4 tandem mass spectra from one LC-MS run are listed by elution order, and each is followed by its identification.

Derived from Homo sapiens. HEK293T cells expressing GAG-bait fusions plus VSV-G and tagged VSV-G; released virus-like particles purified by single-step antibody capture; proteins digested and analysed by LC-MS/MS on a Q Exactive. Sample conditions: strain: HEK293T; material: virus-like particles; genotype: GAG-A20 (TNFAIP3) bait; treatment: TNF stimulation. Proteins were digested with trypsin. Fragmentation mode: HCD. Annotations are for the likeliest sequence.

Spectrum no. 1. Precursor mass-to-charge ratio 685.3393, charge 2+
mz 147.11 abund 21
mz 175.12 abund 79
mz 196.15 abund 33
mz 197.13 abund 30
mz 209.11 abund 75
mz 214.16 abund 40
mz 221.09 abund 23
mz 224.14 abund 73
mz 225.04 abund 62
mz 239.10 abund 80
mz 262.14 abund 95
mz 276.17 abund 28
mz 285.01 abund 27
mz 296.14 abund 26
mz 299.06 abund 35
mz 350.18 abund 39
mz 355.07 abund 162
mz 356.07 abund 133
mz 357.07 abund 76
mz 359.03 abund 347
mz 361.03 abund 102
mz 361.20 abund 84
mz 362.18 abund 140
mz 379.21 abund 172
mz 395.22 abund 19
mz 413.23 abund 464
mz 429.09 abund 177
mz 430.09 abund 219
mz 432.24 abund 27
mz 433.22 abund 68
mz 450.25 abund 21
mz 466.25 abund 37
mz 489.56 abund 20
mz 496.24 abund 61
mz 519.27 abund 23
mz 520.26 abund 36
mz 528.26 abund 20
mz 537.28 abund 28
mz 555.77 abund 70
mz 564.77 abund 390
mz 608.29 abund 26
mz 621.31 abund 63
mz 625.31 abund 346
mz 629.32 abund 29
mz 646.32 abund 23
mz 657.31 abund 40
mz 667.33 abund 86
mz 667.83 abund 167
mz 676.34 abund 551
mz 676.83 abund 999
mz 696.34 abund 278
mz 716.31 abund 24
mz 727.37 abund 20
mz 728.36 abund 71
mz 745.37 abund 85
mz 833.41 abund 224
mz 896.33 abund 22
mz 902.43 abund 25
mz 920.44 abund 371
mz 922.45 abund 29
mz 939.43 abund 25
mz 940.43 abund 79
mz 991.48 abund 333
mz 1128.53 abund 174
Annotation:
* 175.12 = y1+
* 276.17 = y2+
* 413.23 = y3+
* 528.26 = y4+
* 625.31 = y5+
* 696.34 = y6+
* 833.41 = y7+
* 920.44 = y8+
* 991.48 = y9+
* 496.24 = y9++
* 1128.53 = y10+
* 564.77 = y10++
* 621.31 = y11++
* 379.21 = b3+
* 450.25 = b4+
* 537.28 = b5+
* 745.37 = b7+
* 395.22 = y3-H2O+
* 902.43 = y8-H2O+
* 555.77 = y10-H2O++
* 224.14 = b2-H2O+
* 361.20 = b3-H2O+
* 362.18 = b3-NH3+
* 432.24 = b4-H2O+
* 433.22 = b4-NH3+
* 519.27 = b5-H2O+
* 520.26 = b5-NH3+
* 657.31 = b6-NH3+
* 727.37 = b7-H2O+
* 728.36 = b7-NH3+
* 940.43 = b9-NH3+
* 214.16 = a2+
* 676.34 = precursor-H2O++
* 676.83 = precursor-NH3++
* 209.11 = int HA
* 296.14 = int HAS
Peptide call: QLHASHAPDHTR
Posterior probability: 99%
PTMs: none
Theoretical neutral mass: 1368.6647 Da
Cleavages seen: 11 of 11
Protein: Tumor necrosis factor alpha-induced protein 3 (TNFAIP3, P21580)
Taxon: Homo sapiens

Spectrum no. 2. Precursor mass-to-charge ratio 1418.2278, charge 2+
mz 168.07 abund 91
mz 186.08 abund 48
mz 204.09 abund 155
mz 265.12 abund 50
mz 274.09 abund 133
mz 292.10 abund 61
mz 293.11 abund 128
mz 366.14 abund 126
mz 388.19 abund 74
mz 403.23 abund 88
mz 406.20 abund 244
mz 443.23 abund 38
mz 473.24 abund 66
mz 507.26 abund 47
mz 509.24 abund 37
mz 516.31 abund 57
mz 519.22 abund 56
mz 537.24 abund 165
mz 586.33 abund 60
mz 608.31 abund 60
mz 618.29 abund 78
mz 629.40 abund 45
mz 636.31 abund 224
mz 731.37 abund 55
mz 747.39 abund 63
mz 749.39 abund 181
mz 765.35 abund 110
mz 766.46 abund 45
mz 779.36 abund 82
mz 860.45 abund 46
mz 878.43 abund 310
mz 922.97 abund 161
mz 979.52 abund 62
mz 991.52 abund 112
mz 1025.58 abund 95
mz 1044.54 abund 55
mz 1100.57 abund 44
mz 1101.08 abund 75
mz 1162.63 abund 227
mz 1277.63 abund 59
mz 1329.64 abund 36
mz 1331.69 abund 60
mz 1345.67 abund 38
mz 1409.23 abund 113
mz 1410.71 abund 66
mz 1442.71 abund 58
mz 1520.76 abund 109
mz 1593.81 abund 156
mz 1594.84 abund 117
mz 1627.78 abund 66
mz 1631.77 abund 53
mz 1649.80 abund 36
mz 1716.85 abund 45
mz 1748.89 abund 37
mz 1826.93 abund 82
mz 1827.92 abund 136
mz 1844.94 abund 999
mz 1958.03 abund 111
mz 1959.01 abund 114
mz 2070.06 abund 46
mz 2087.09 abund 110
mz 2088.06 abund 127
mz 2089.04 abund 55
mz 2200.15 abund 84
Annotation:
* 403.23 = y4+
* 516.31 = y5+
* 629.40 = y6+
* 766.46 = y7+
* 1025.58 = y10+
* 1162.63 = y11+
* 1520.76 = y14+
* 1844.94 = y17+
* 922.97 = y17++
* 1958.03 = y18+
* 979.52 = y18++
* 2200.15 = y20+
* 1100.57 = y20++
* 293.11 = b2+
* 406.20 = b3+
* 537.24 = b4+
* 636.31 = b5+
* 749.39 = b6+
* 878.43 = b7+
* 991.52 = b8+
* 1826.93 = y17-H2O+
* 1827.92 = y17-NH3+
* 2070.06 = y19-NH3+
* 388.19 = b3-H2O+
* 519.22 = b4-H2O+
* 265.12 = a2+
* 509.24 = a4+
* 608.31 = a5+
* 1409.23 = precursor-H2O++
* 473.24 = int MVIE
* 507.26 = int YLMV
* 1101.08 = y20++ isotope
Peptide call: EYLMVIEIPVQGWDHGTTHLINAAK
Posterior probability: 99%
PTMs: none
Theoretical neutral mass: 2834.4425 Da
Cleavages seen: 14 of 24
Protein: Tumor necrosis factor alpha-induced protein 3 (TNFAIP3, P21580)
Taxon: Homo sapiens

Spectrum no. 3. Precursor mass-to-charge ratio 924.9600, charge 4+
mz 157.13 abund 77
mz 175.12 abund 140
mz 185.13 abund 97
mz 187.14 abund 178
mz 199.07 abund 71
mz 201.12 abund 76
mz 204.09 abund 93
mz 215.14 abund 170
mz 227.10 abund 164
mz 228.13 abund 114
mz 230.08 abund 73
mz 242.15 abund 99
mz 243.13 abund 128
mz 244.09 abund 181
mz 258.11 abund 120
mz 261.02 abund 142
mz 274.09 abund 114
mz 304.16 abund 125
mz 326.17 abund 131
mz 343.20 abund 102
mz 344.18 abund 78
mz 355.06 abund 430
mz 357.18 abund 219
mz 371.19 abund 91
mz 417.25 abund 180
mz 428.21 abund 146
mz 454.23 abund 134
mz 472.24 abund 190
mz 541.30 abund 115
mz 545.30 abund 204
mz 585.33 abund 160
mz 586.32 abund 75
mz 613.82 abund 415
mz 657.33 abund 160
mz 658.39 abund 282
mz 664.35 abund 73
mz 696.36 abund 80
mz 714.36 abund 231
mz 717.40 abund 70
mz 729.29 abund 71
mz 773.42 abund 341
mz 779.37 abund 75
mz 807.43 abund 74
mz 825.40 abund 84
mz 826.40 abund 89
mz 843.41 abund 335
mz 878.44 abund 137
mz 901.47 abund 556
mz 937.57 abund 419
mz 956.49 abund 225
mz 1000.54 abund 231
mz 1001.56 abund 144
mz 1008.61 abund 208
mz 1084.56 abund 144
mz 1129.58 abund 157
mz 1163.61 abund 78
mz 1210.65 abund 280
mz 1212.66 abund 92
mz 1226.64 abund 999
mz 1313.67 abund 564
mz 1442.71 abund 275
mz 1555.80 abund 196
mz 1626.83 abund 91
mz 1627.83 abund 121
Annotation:
* 175.12 = y1+
* 304.16 = y2+
* 417.25 = y3+
* 545.30 = y4+
* 658.39 = y5+
* 773.42 = y6+
* 901.47 = y7+
* 1000.54 = y8+
* 1129.58 = y9+
* 1226.64 = y10+
* 613.82 = y10++
* 1313.67 = y11+
* 657.33 = y11++
* 1442.71 = y12+
* 1555.80 = y13+
* 1626.83 = y14+
* 215.14 = b2+
* 343.20 = b3+
* 472.24 = b4+
* 585.33 = b5+
* 714.36 = b6+
* 843.41 = b7+
* 956.49 = b8+
* 1084.56 = b9+
* 326.17 = b3-NH3+
* 454.23 = b4-H2O+
* 696.36 = b6-H2O+
* 825.40 = b7-H2O+
* 187.14 = a2+
* 157.13 = int AI-CO
* 185.13 = int AI
* 227.10 = int PE
* 228.13 = int VQ
* 230.08 = int ND
* 242.15 = int LQ
* 243.13 = int EL
* 244.09 = int DQ
* 258.11 = int QE
* 357.18 = int IDQ
* 371.19 = int LQE
* 428.21 = int AIDQ
* 1627.83 = y14+ isotope
Peptide call: TLQELEELQNDSEAIDQLALESPEVQDLQLER with an M+1 precursor
Posterior probability: 90%
PTMs: none
Theoretical neutral mass: 3694.8061 Da
Cleavages seen: 22 of 31
Protein: Vacuolar protein sorting-associated protein 37C (VPS37C, A5D8V6)
Taxon: Homo sapiens

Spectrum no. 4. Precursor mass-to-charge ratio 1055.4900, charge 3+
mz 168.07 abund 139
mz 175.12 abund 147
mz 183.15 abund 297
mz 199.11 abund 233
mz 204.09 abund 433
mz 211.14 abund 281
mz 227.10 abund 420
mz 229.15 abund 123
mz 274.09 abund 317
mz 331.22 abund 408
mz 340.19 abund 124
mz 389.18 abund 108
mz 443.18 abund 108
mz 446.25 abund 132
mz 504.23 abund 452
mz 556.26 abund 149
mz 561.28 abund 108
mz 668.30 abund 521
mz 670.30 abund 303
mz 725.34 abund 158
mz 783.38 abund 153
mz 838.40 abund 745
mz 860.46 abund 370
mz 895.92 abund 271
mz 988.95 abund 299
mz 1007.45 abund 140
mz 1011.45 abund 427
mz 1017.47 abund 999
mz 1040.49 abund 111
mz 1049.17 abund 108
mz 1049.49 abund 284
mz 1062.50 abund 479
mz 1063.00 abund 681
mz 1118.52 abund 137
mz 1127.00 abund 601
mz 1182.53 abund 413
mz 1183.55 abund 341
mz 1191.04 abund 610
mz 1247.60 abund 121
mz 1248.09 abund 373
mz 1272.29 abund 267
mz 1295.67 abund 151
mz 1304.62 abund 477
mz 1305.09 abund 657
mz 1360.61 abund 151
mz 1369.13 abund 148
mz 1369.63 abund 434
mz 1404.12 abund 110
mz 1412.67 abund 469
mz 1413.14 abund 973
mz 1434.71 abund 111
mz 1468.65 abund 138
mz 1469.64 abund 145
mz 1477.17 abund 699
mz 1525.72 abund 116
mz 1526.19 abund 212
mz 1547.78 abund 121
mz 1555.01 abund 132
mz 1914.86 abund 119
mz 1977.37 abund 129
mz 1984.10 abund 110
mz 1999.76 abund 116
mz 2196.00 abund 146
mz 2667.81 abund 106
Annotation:
* 175.12 = y1+
* 331.22 = y2+
* 446.25 = y3+
* 561.28 = y4+
* 389.18 = y6++
* 1007.45 = y8+
* 504.23 = y8++
* 668.30 = y12++
* 838.40 = y15++
* 895.92 = y16++
* 988.95 = y17++
* 1062.50 = y18++
* 1127.00 = y19++
* 1191.04 = y20++
* 1247.60 = y21++
* 1304.62 = y22++
* 1369.13 = y23++
* 1412.67 = y24++
* 1477.17 = y25++
* 1525.72 = y26++
* 1017.47 = y26+++
* 211.14 = b2+
* 340.19 = b3+
* 556.26 = b5+
* 670.30 = b6+
* 783.38 = b7+
* 1040.49 = b9+
* 1118.52 = y19-NH3++
* 1182.53 = y20-NH3++
* 1360.61 = y23-NH3++
* 1404.12 = y24-NH3++
* 1468.65 = y25-NH3++
* 183.15 = a2+
* 1049.17 = precursor-H2O+++
* 1049.49 = precursor-NH3+++
* 199.11 = int PE-CO
* 227.10 = int PE
* 443.18 = int PESE
* 1063.00 = y18++ isotope
* 1369.63 = y23++ isotope
Peptide call: LPESENLQEFWDNLIGGVDMVTDDDRR with an M+1 precursor
Posterior probability: 90%
PTMs: none
Theoretical neutral mass: 3162.4564 Da
Cleavages seen: 19 of 26
Protein: Fatty acid synthase (FASN, P49327)
Taxon: Homo sapiens